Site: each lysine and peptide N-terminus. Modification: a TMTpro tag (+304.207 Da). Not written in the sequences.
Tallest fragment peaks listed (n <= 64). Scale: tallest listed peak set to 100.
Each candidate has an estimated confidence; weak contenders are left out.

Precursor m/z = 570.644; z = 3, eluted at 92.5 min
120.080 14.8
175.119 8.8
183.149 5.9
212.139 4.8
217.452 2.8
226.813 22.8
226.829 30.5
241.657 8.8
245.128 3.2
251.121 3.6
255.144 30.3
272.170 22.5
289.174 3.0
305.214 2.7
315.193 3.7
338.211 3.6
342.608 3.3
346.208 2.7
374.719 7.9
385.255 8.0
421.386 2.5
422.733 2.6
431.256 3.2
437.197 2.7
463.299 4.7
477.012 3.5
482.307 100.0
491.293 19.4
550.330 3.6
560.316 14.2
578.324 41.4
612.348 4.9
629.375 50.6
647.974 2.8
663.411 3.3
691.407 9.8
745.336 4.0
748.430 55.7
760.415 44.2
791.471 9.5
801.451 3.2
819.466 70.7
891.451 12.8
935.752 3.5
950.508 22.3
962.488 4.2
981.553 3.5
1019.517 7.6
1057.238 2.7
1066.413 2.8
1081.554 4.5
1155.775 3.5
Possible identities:
1. WSLGAMMFPLPR - near certain
Monoisotopic mass: 1708.9118 Da
Intensity explained: 82%
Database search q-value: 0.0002
Protein's organism: Bdellovibrio bacteriovorus
Measured neutral mass: 1708.910 Da
Identified fragments: 482.31 [y4], 819.47 [b5], 748.43 [b4], 629.38 [y5], 760.42 [y6], 578.32 [b2], 255.14 [y2-NH3], 272.17 [y2], 950.51 [b6], 491.29 [b1], 120.08 [imm(F)], 560.32 [b2-H2O], 891.45 [y7], 691.41 [b3], 791.47 [a5], 241.66 [y4++], 175.12 [y1], 385.26 [y3], 1019.52 [y9], 612.35 [y5-NH3], 463.30 [a1], 1081.55 [b7], 962.49 [y8], 315.19 [y5++], 550.33 [a2], 663.41 [a3], 245.13 [int. FP], 801.45 [b5-H2O], 305.21 [whole tag]

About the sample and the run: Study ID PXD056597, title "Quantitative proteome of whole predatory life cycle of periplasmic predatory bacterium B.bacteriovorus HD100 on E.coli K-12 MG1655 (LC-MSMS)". Source organism: Bdellovibrio bacteriovorus HD100. The study measures the proteome of the predatory bacterium Bdellovibrio bacteriovorus HD100 across its whole predatory life cycle on Escherichia coli K-12 MG1655 prey, sampling from 15 min to 7 h after mixing, plus attack-phase predator and prey-only controls. Each biological replicate (five in total) was TMTpro 18-plex labelled with a pooled reference, then fractionated at high pH before LC-MS/MS. Experimental condition: strain: HD100 and K-12 MG1655; material: cell pellet; genotype: wild type; medium: Ca/HEPES buffer. The digesting enzyme was trypsin. Spectra were acquired on Orbitrap Fusion Lumos.